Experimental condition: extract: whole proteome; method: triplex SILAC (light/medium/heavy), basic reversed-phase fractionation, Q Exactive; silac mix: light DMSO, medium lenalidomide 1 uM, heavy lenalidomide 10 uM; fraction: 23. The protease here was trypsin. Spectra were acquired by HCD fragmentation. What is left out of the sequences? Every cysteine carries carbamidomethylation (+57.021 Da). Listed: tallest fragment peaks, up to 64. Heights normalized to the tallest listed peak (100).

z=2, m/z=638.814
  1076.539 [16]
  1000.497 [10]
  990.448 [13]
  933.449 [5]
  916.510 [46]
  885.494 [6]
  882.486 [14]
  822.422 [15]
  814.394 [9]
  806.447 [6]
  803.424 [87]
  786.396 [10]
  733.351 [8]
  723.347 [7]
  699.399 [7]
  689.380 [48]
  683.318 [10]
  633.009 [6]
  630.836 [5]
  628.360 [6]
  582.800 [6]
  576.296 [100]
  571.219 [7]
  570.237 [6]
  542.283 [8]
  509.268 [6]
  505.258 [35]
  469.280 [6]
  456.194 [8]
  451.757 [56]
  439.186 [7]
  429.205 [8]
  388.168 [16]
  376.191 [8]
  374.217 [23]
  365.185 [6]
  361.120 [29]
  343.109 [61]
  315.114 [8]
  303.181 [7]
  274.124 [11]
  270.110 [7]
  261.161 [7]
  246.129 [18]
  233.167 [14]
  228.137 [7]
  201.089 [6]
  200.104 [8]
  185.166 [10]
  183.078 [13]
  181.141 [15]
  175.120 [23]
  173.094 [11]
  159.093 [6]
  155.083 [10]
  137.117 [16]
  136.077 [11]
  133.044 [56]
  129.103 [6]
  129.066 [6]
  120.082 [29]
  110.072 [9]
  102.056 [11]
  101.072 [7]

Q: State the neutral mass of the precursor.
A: Evaluating 2 × (m/z − 1.00728) gives 1275.613 Da.

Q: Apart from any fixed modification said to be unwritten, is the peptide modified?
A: No, there is none to report.

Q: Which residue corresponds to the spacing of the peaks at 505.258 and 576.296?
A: The spacing comes out at 71.038. That corresponds to alanine (A), residue mass 71.037.

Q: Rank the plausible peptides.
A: EACLNIAMAQR
Confidence in the match: confident
Could also be: none close

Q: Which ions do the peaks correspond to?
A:
- immonium Q, 101.072
- a1, 102.056
- immonium C(cam), 133.044
- a2, 173.094
- y1, 175.120
- b2-H2O, 183.078
- internal-AQ, 200.104
- b2, 201.089
- internal-LN, 228.137
- internal-CL-CO, 246.129
- internal-CL, 274.124
- y2, 303.181
- b3-H2O, 343.109
- b3, 361.120
- y3, 374.217
- internal-CLN, 388.168
- b4-H2O, 456.194
- y4, 505.258
- b5-H2O, 570.237
- b5-NH3, 571.219
- y5, 576.296
- b6-H2O, 683.318
- y6, 689.380
- y7-NH3, 786.396
- y7, 803.424
- y8, 916.510
- y9, 1076.539